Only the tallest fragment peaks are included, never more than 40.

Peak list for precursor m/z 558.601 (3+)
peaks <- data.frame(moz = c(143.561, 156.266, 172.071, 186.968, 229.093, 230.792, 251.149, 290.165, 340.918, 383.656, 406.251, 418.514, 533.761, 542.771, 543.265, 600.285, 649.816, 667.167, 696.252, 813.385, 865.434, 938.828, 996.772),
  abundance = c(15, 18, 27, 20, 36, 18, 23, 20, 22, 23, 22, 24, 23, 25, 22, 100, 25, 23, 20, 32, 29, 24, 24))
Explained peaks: 813.385 is y8; 542.771 is y11 2+ +ASL; 600.285 is y12 2+ +D; 649.816 is y13 2+ +V; 172.071 is b2 +NG; 229.093 is b3 +G; 533.761 is y11-H2O 2+
Likeliest peptide: NGGFVDASLTHGAENGK (90%)
PTMs: none | Bonds covered: 6 of 16 | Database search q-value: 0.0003 | Measured neutral mass: 1672.781 Da | Residues whose order the peaks leave open: N1-G2, A7-L9, T10-K17

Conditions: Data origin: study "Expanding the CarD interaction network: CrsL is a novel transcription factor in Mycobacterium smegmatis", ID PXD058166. The material is from Mycolicibacterium smegmatis. Anti-FLAG M2 resin immunoprecipitation from lysates, elution with 3x FLAG peptide, tryptic digestion; nanoLC on Acclaim PepMap100 50 cm column coupled to Orbitrap Fusion Lumos, label-free. Experimental condition: material: cells; genotype: ApeB-FLAG; treatment: anhydrotetracycline induction; dose: 10 ng/mL anhydrotetracycline; time: exponential phase (6 h); medium: Middlebrook 7H9 with 0.2% glycerol and 0.05% Tween 80; extract: anti-FLAG immunoprecipitation eluate. Enzymatic digestion was performed using trypsin. The instrument was Orbitrap Fusion Lumos, and the fragmentation method was HCD.